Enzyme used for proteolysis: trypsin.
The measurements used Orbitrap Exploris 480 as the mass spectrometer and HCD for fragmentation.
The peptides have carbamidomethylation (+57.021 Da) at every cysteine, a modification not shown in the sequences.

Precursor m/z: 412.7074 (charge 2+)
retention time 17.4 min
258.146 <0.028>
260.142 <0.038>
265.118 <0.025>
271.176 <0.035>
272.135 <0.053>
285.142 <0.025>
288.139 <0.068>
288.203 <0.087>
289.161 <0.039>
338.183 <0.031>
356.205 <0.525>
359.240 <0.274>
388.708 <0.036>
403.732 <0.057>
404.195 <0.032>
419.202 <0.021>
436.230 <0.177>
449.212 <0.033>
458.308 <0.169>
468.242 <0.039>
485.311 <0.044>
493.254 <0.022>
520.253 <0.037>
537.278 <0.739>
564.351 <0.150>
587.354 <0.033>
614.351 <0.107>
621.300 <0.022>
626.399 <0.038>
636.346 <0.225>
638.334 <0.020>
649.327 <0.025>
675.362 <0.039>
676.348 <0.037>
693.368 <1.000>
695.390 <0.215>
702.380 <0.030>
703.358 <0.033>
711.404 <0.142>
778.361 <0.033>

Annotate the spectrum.
y2 +NR	289.161
y3 +F	436.230
y4 +T	537.278
y5 +V	636.346
y6 +G	693.368
b3 +MGV	288.139
y2-NH3	272.135
y3-NH3	419.202
y4-NH3	520.253
y6-H2O	675.362
y6-H2O(2+)	338.183
a3	260.142
prec-NH3(2+)	404.195
int(GVT)	258.146

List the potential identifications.
MGVTFNR
Chance of being right: 99%
Other possibilities: n/a

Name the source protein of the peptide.
succinate dehydrogenase (sdhA, Q1D6J1), residues 101 to 107.

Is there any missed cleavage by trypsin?
The peptide contains none.